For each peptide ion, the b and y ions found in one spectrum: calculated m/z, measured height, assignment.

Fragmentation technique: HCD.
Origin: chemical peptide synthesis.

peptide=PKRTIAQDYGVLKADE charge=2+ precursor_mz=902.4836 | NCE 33
moz:148.060 | abundance:7.0 | ann:y1; moz:382.256 | abundance:9.0 | ann:b3; moz:455.759 | abundance:6.0 | ann:b8 2+; moz:462.219 | abundance:66.0 | ann:y4; moz:537.291 | abundance:11.0 | ann:b9 2+
moz:565.801 | abundance:66.0 | ann:b10 2+; moz:575.304 | abundance:36.0 | ann:y5; moz:596.388 | abundance:6.0 | ann:b5; moz:615.336 | abundance:100.0 | ann:b11 2+; moz:667.425 | abundance:9.0 | ann:b6
moz:671.878 | abundance:62.0 | ann:b12 2+; moz:735.925 | abundance:23.0 | ann:b13 2+; moz:771.444 | abundance:91.0 | ann:b14 2+; moz:789.910 | abundance:6.0 | ann:y14 2+; moz:795.484 | abundance:17.0 | ann:b7
moz:828.957 | abundance:62.0 | ann:b15 2+; moz:894.457 | abundance:19.0 | ann:y8; moz:910.510 | abundance:72.0 | ann:b8; moz:1073.574 | abundance:17.0 | ann:b9; moz:1130.595 | abundance:34.0 | ann:b10
moz:1137.542 | abundance:6.0 | ann:y10; moz:1229.664 | abundance:73.0 | ann:b11; moz:1342.748 | abundance:57.0 | ann:b12

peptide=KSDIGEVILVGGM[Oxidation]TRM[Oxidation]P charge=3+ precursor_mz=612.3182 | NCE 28
moz:116.071 | abundance:12.0 | ann:y1; moz:263.106 | abundance:3.0 | ann:y2; moz:331.161 | abundance:2.0 | ann:b3; moz:334.149 | abundance:3.0 | ann:y5 2+; moz:362.659 | abundance:3.0 | ann:y6 2+
moz:365.193 | abundance:5.0 | ann:b7 2+; moz:391.170 | abundance:7.0 | ann:y7 2+; moz:419.207 | abundance:5.0 | ann:y3; moz:421.735 | abundance:15.0 | ann:b8 2+; moz:440.704 | abundance:22.0 | ann:y8 2+
moz:444.245 | abundance:3.0 | ann:b4; moz:478.277 | abundance:9.0 | ann:b9 2+; moz:497.246 | abundance:6.0 | ann:y9 2+; moz:520.255 | abundance:11.0 | ann:y4; moz:527.811 | abundance:2.0 | ann:b10 2+
moz:630.309 | abundance:11.0 | ann:b6; moz:667.290 | abundance:6.0 | ann:y5; moz:724.312 | abundance:24.0 | ann:y6; moz:729.378 | abundance:52.0 | ann:b7; moz:781.333 | abundance:100.0 | ann:y7
moz:786.924 | abundance:7.0 | ann:b15 2+; moz:842.462 | abundance:82.0 | ann:b8; moz:860.442 | abundance:5.0 | ann:b16 2+; moz:880.402 | abundance:33.0 | ann:y8; moz:955.546 | abundance:54.0 | ann:b9
moz:993.486 | abundance:8.0 | ann:y9; moz:1054.614 | abundance:6.0 | ann:b10; moz:1111.636 | abundance:2.0 | ann:b11

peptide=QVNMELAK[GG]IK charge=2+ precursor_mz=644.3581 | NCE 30
moz:147.113 | abundance:16.0 | ann:y1; moz:228.134 | abundance:29.0 | ann:b2; moz:260.197 | abundance:17.0 | ann:y2; moz:342.177 | abundance:12.0 | ann:b3; moz:473.218 | abundance:3.0 | ann:b4
moz:473.773 | abundance:4.0 | ann:y7 2+; moz:502.335 | abundance:28.0 | ann:y3; moz:530.795 | abundance:4.0 | ann:y8 2+; moz:573.372 | abundance:51.0 | ann:y4; moz:602.260 | abundance:2.0 | ann:b5
moz:686.456 | abundance:64.0 | ann:y5; moz:715.344 | abundance:2.0 | ann:b6; moz:786.381 | abundance:2.0 | ann:b7; moz:815.499 | abundance:59.0 | ann:y6; moz:946.539 | abundance:34.0 | ann:y7
moz:1028.519 | abundance:1.0 | ann:b8; moz:1060.582 | abundance:100.0 | ann:y8; moz:1159.650 | abundance:6.0 | ann:y9

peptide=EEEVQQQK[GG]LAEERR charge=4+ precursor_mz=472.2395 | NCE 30
moz:166.114 | abundance:11.0 | ann:y2 2+; moz:175.119 | abundance:14.0 | ann:y1; moz:230.635 | abundance:33.0 | ann:y3 2+; moz:259.092 | abundance:13.0 | ann:b2; moz:295.156 | abundance:3.0 | ann:y4 2+
moz:330.675 | abundance:27.0 | ann:y5 2+; moz:331.220 | abundance:6.0 | ann:y2; moz:381.879 | abundance:7.0 | ann:y8 3+; moz:387.217 | abundance:72.0 | ann:y6 2+; moz:388.135 | abundance:4.0 | ann:b3
moz:424.565 | abundance:8.0 | ann:y9 3+; moz:467.252 | abundance:20.0 | ann:y10 3+; moz:487.203 | abundance:5.0 | ann:b4; moz:500.274 | abundance:16.0 | ann:y11 3+; moz:508.286 | abundance:45.0 | ann:y7 2+
moz:572.315 | abundance:73.0 | ann:y8 2+; moz:589.305 | abundance:4.0 | ann:y4; moz:636.344 | abundance:100.0 | ann:y9 2+; moz:700.374 | abundance:60.0 | ann:y10 2+; moz:749.908 | abundance:11.0 | ann:y11 2+

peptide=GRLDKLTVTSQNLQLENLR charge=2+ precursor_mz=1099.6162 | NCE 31
moz:175.119 | abundance:37.5 | ann:y1; moz:288.203 | abundance:25.0 | ann:y2; moz:402.246 | abundance:25.0 | ann:y3; moz:442.241 | abundance:100.0 | ann:b4; moz:1756.992 | abundance:12.5 | ann:y15

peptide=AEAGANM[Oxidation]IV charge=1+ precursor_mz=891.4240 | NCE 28
moz:201.087 | abundance:7.0 | ann:b2; moz:272.124 | abundance:6.0 | ann:b3; moz:329.146 | abundance:9.0 | ann:b4; moz:378.206 | abundance:19.0 | ann:y3; moz:400.183 | abundance:11.0 | ann:b5
moz:492.249 | abundance:26.0 | ann:y4; moz:514.226 | abundance:25.0 | ann:b6; moz:563.286 | abundance:3.0 | ann:y5; moz:620.307 | abundance:6.0 | ann:y6; moz:661.261 | abundance:100.0 | ann:b7
moz:691.344 | abundance:31.0 | ann:y7; moz:774.345 | abundance:44.0 | ann:b8

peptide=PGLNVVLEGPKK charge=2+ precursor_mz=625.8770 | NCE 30
moz:147.113 | abundance:20.0 | ann:y1; moz:155.081 | abundance:56.0 | ann:b2; moz:268.166 | abundance:32.0 | ann:b3; moz:372.261 | abundance:8.0 | ann:y3; moz:382.208 | abundance:40.0 | ann:b4
moz:429.282 | abundance:48.0 | ann:y4; moz:481.277 | abundance:41.0 | ann:b5; moz:492.298 | abundance:5.0 | ann:y9 2+; moz:548.840 | abundance:16.0 | ann:y10 2+; moz:558.325 | abundance:24.0 | ann:y5
moz:577.351 | abundance:24.0 | ann:y11 2+; moz:580.345 | abundance:22.0 | ann:b6; moz:671.409 | abundance:54.0 | ann:y6; moz:693.429 | abundance:7.0 | ann:b7; moz:770.477 | abundance:100.0 | ann:y7
moz:822.472 | abundance:13.0 | ann:b8; moz:869.545 | abundance:39.0 | ann:y8; moz:879.493 | abundance:7.0 | ann:b9; moz:983.588 | abundance:73.0 | ann:y9; moz:1096.672 | abundance:17.0 | ann:y10
moz:1104.641 | abundance:4.0 | ann:b11; moz:1153.694 | abundance:49.0 | ann:y11

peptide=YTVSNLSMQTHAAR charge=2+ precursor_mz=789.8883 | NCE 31
moz:175.119 | abundance:7.0 | ann:y1; moz:246.156 | abundance:8.0 | ann:y2; moz:265.118 | abundance:24.0 | ann:b2; moz:317.193 | abundance:12.0 | ann:y3; moz:407.703 | abundance:1.0 | ann:y7 2+
moz:451.219 | abundance:6.0 | ann:b4; moz:454.252 | abundance:15.0 | ann:y4; moz:507.761 | abundance:4.0 | ann:y9 2+; moz:555.300 | abundance:16.0 | ann:y5; moz:564.783 | abundance:4.0 | ann:y10 2+
moz:565.262 | abundance:3.0 | ann:b5; moz:608.299 | abundance:16.0 | ann:y11 2+; moz:657.833 | abundance:13.0 | ann:y12 2+; moz:678.346 | abundance:4.0 | ann:b6; moz:683.358 | abundance:21.0 | ann:y6
moz:708.357 | abundance:6.0 | ann:y13 2+; moz:765.378 | abundance:1.0 | ann:b7; moz:814.399 | abundance:29.0 | ann:y7; moz:901.431 | abundance:100.0 | ann:y8; moz:1014.515 | abundance:32.0 | ann:y9
moz:1024.477 | abundance:2.0 | ann:b9; moz:1128.558 | abundance:29.0 | ann:y10; moz:1215.590 | abundance:60.0 | ann:y11; moz:1262.583 | abundance:2.0 | ann:b11; moz:1314.658 | abundance:20.0 | ann:y12
moz:1333.620 | abundance:1.0 | ann:b12; moz:1404.658 | abundance:1.0 | ann:b13; moz:1415.706 | abundance:2.0 | ann:y13